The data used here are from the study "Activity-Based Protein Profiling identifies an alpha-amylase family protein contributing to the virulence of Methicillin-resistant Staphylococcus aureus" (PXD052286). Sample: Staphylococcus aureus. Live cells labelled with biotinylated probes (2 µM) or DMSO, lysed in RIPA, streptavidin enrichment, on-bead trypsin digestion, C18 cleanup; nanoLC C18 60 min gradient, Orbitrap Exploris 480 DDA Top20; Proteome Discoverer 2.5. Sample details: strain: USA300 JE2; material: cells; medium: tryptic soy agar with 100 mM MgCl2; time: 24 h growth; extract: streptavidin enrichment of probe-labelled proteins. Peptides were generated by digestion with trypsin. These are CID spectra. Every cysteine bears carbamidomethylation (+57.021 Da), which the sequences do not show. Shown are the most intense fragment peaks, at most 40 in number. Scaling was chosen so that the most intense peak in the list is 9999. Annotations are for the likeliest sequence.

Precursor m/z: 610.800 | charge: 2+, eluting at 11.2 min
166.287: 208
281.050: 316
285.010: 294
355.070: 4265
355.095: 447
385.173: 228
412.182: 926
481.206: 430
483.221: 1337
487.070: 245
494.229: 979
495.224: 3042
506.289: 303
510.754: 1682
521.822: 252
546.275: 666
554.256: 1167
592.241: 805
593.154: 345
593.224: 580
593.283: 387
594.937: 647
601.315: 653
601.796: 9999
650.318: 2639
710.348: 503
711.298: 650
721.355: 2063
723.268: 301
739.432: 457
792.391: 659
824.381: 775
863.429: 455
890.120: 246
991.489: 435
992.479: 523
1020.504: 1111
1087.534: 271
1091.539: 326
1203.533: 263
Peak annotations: 601.796 p-H2O²⁺, 650.318 y6, 721.355 y7, 483.221 b5-NH3, 554.256 b6-NH3, 494.229 y4, 412.182 b4-NH3, 792.391 y8, 710.348 b8-NH3, 863.429 y9, 991.489 y10
Shortlist:
1. QTQAAAGVEAM(+15.99)K - 99%
Share of listed intensity explained: 51%
Bond coverage: 6 of 11
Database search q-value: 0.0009
Precursor neutral mass: 1219.585 Da